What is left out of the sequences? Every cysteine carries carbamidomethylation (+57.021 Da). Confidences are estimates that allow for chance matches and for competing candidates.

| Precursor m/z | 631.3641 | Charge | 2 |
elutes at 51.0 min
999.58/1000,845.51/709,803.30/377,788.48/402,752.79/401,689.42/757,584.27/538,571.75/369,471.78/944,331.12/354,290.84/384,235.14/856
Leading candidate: VYGPGVAK(+72.02)TGLK [0.30]; else VYGPGVAKTGLK(+72.02) [0.10]
Precursor neutral mass: 1260.714 Da
Explained peaks (top candidate):
a2 235.14
y9++ 471.78
y6 689.42
y7 788.48
y8 845.51
y10 999.58

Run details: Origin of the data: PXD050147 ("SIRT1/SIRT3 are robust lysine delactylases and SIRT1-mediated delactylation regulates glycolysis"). Sample: Homo sapiens. Conditions of this sample: strain: HepG2; material: cells; health: hepatoblastoma; genotype: SIRT1 knockout; extract: lysine lactylation peptide enrichment (pan anti-Kla). The digesting enzyme was trypsin. Instrument used: Q Exactive HF. Fragmentation used: HCD.